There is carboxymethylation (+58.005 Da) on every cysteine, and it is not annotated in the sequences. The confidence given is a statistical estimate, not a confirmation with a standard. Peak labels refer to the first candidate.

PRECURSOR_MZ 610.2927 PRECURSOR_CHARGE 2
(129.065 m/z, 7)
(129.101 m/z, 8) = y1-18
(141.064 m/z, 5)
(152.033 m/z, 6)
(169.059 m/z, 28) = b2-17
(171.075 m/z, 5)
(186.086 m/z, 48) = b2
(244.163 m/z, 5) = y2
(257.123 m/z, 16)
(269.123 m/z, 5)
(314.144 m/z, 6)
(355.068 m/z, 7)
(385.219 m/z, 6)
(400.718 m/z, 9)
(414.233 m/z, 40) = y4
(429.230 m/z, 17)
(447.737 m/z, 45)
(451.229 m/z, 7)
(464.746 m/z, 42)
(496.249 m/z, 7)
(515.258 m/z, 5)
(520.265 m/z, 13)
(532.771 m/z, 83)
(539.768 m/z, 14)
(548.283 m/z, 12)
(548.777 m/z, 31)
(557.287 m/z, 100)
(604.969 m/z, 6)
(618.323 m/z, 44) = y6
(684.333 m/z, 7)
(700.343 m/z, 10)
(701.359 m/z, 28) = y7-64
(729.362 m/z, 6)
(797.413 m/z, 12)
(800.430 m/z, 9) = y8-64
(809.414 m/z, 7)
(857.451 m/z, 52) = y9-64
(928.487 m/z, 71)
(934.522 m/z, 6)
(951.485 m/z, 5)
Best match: GQP[Oxidation]GVM[Oxidation]GFP[Oxidation]GPK [doubtful]
Observed mass: 1218.571 Da

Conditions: The sample comes from Sus scrofa. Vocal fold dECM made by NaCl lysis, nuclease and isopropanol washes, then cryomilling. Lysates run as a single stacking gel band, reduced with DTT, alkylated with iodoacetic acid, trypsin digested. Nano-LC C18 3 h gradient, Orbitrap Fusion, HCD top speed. Sample details: material: vocal fold; treatment: native (not decellularized). Enzyme: trypsin. Instrument used: Orbitrap Fusion.